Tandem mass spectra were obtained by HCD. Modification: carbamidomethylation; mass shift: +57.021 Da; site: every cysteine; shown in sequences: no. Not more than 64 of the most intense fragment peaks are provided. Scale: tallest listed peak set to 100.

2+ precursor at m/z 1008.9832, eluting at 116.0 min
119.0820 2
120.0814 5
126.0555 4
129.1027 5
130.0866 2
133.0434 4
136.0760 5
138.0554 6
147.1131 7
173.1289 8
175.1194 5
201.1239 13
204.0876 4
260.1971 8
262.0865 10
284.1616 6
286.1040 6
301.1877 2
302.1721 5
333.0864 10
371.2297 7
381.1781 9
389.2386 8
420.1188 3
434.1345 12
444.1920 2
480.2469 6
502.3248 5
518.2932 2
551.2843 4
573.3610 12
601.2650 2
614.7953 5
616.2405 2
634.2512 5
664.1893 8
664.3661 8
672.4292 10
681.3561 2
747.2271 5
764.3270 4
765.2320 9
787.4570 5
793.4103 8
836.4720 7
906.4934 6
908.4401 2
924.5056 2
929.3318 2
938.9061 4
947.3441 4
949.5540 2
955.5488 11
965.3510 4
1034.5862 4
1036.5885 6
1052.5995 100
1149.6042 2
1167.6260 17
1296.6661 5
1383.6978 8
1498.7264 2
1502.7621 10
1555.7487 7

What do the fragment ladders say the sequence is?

The precursor m/z of 1008.9832 at charge 2+ translates to a neutral mass of 2015.952 Da.

y series, reading in from the C-terminus, initial value water plus a proton (19.018):
y1 147.1131: +128.0953 = K
y2 260.1971: +113.0840 = L/I
y3 389.2386: +129.0415 = E
y4 502.3248: +113.0862 = L/I
y5 573.3610: +71.0362 = A
y6 672.4292: +99.0682 = V
y7 787.4570: +115.0278 = D
y9 955.5488: +168.0918 = a gap consistent with A + P
y10 1052.5995: +97.0507 = P
y11 1167.6260: +115.0265 = D
y12 1296.6661: +129.0401 = E
y13 1383.6978: +87.0317 = S
y14 1498.7264: +115.0286 = D
y15 1555.7487: +57.0223 = G
Difference between MH+ and the last y ion: 461.21 = a gap, left open

b series | from N-terminus | start H+ (1.007):
b2 201.1239: +200.1166 = a gap consistent with L/I + S, or T + V
b3 302.1721: +101.0482 = T
b 634.2512: +332.0791 = a gap, left open
b 965.3510: +331.0998 = a gap, left open

The complement of y 1555.7487 lies 160.05 from b 302.1721: C(+57.02)

These steps get as far as {200.1166}TCGDSEDP{168.0918}DVALELK, leaving the gaps open. L is written for L/I.

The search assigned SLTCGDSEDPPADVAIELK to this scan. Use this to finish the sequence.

- SL: calculated 200.116, observed 200.1166
- PA: calculated 168.090, observed 168.0918
The whole peptide comes to 2015.936 Da, against 2015.952 measured.

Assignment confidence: 0.90
Fragment annotation:
129.1027	y1-H2O
130.0866	y1-NH3
133.0434	C(cam) immonium
147.1131	y1
173.1289	a2
201.1239	b2
260.1971	y2
262.0865	TC internal
284.1616	b3-H2O
302.1721	b3
333.0864	CGD internal
371.2297	y3-H2O
381.1781	DPPA internal
389.2386	y3
420.1188	CGDS internal
434.1345	TCGD internal
444.1920	b4-H2O
480.2469	PPADV internal
502.3248	y4
518.2932	y10-NH3^2+
551.2843	PPADVA internal
573.3610	y5
616.2405	b6-H2O
634.2512	b6
672.4292	y6
787.4570	y7
947.3441	b9-H2O
955.5488	y9
965.3510	b9
1034.5862	y10-H2O
1052.5995	y10
1167.6260	y11
1296.6661	y12
1383.6978	y13
1498.7264	y14
1555.7487	y15